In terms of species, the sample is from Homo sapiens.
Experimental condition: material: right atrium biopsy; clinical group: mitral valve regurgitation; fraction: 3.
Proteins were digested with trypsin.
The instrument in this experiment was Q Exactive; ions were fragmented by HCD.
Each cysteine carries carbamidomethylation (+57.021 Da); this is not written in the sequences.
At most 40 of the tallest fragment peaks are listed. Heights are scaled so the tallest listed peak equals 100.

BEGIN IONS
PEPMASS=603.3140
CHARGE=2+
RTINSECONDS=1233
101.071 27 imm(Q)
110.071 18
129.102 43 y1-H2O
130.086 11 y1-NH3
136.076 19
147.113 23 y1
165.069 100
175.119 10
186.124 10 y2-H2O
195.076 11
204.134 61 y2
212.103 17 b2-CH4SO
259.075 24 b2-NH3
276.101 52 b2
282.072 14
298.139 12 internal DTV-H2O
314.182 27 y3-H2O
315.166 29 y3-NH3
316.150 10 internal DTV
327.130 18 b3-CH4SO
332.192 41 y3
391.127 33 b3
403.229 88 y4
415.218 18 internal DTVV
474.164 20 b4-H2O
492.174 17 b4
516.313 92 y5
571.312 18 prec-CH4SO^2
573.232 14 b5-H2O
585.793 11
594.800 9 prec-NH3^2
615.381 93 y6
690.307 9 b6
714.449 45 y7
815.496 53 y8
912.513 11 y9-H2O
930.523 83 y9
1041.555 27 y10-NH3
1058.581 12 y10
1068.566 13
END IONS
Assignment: M(ox)QDTVVLAQGK, 99%
Modified residues: oxidation on M1; Monoisotopic mass: 1204.6122 Da; Precursor mass error: +1.1 ppm; Source protein: Liprin-beta-1 (PPFIBP1, Q86W92); Position in protein: 339-349; Taxon: Homo sapiens; Stretches of unproven order: none